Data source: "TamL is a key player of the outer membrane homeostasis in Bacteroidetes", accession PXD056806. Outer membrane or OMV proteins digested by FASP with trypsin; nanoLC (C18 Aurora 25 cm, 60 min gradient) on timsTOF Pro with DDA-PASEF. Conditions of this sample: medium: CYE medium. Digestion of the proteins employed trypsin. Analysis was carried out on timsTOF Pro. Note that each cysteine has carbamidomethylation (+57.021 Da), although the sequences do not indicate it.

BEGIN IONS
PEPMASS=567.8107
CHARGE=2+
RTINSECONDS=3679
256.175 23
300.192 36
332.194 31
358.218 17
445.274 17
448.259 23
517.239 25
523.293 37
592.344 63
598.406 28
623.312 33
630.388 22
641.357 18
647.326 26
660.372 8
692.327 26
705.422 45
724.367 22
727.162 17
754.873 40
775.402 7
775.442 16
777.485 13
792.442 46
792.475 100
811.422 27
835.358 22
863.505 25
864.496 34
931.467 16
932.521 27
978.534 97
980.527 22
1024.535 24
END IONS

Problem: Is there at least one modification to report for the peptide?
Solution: No modifications to list.

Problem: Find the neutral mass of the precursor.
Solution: Mass (neutral) 1133.607 Da, computed as (m/z − 1.00728) × 2.

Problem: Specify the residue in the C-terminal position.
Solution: The residue is lysine (K).

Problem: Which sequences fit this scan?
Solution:
#1 GVDASIFLQGK, 0.99

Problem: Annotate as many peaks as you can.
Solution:
792.475 → y7
978.534 → y9
592.344 → y5
705.422 → y6
332.194 → y3
863.505 → y8
445.274 → y4
775.442 → y7-NH3

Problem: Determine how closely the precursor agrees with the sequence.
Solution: The deviation from the calculated m/z of 567.8113 is -1.1 ppm.

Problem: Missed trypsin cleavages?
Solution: Count: 0.

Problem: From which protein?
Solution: DUF6249 domain-containing protein (SAMN05444388_101807, A0A1M5HCP2), residues 37 to 47.

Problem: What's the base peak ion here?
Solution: m/z 792.475 is labelled y7, which refers to the last 7 residues (SIFLQGK), charge 1+.